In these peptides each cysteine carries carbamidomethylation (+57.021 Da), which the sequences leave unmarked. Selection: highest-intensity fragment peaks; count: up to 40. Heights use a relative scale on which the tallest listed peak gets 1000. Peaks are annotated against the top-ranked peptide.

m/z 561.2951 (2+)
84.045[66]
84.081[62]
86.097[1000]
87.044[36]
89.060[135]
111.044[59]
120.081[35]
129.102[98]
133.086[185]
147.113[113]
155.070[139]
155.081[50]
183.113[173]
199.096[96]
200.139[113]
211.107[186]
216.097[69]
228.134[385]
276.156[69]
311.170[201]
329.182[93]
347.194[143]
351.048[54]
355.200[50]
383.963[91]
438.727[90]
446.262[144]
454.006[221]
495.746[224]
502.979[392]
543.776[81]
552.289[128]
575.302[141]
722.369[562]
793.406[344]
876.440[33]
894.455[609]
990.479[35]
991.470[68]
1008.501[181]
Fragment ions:
y1 +K	147.113
y2 +E	276.156
y3 +A	347.194
y4 +V	446.262
y5 +E	575.302
y6 +F	722.369
y7 +A	793.406
y8 +T	894.455
y9 +N	1008.501
b2 +LN	228.134
b3 +T	329.182
y1-H2O	129.102
y8-H2O	876.440
y8-H2O^2	438.727
y9-H2O	990.479
y9-NH3	991.470
y9-H2O^2	495.746
b2-NH3	211.107
b3-H2O	311.170
a2	200.139
p-H2O^2	552.289
internal-NT	216.097
imm(E-H2O)	84.045
imm(K-NH3)	84.081
imm(L/I)	86.097
imm(F)	120.081
Putative IDs:
1) LNTAFEVAEK, 99%
PTMs: none | Chemical formula: C50H80N12O17 | Calculated mass: 1120.5764 Da | Precursor error: -0.7 ppm | Bonds covered: 9 of 9 | Protein match: Alpha-actinin-3 (Actn3, O88990) | Location: 218-227 | Precursor neutral mass: 1120.576 Da | Termini: one end was not made by the enzyme

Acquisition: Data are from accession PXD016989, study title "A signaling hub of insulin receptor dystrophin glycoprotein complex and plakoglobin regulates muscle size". The analysed material came from Mus musculus. Experimental condition: extract: anion exchange (Resource Q) protein complex fraction, SDS-PAGE lane in-gel digest. Enzymatic digestion was performed using trypsin. These are HCD spectra acquired on Q Exactive.